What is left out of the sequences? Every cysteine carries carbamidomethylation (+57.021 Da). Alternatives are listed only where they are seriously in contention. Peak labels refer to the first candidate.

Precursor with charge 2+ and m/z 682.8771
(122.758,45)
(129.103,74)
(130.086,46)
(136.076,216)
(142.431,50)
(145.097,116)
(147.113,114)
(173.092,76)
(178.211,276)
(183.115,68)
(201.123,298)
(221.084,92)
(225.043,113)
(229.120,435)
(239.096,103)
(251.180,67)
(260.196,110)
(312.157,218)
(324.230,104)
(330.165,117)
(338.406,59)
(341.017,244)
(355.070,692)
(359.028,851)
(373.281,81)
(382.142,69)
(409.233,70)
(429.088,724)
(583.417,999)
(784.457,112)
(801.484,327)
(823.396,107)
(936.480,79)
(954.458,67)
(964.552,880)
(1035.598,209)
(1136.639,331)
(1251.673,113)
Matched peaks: 147.113 (y1) | 260.196 (y2) | 373.281 (y3) | 583.417 (y5) | 801.484 (y6) | 964.552 (y7) | 1035.598 (y8) | 1136.639 (y9) | 1251.673 (y10) | 229.120 (b2) | 330.165 (b3) | 129.103 (y1-H2O) | 130.086 (y1-NH3) | 784.457 (y6-NH3) | 312.157 (b3-H2O) | 201.123 (a2) | 145.097 (int. TA-CO) | 173.092 (int. TA) | 324.230 (int. PLL) | 382.142 (int. YW[+31.9898]) | 136.076 (immonium Y)
Best candidate: LDTAYW[+31.9898]PLLLK
Match confidence: 0.90
Alternative assignments: none in contention
Mods: dioxidation on W6; Matched intensity: 58%; Backbone bonds with an ion: 9 of 10; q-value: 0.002; Order not fixed by the main ion series: P7-L8

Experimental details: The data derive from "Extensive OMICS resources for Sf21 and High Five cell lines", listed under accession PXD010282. Organisms in this study: Spodoptera frugiperda and Trichoplusia ni. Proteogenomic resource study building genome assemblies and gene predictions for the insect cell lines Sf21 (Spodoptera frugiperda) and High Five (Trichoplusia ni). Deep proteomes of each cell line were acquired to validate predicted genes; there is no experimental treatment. Experimental condition: strain: High Five; material: cells; extract: tryptic peptides, high pH reversed-phase prefractionated; method: MaxQuant Andromeda peak list, HCD FTMS. The digest was prepared with trypsin. Fragments with a clear isotope pattern were recalculated as singly charged ions.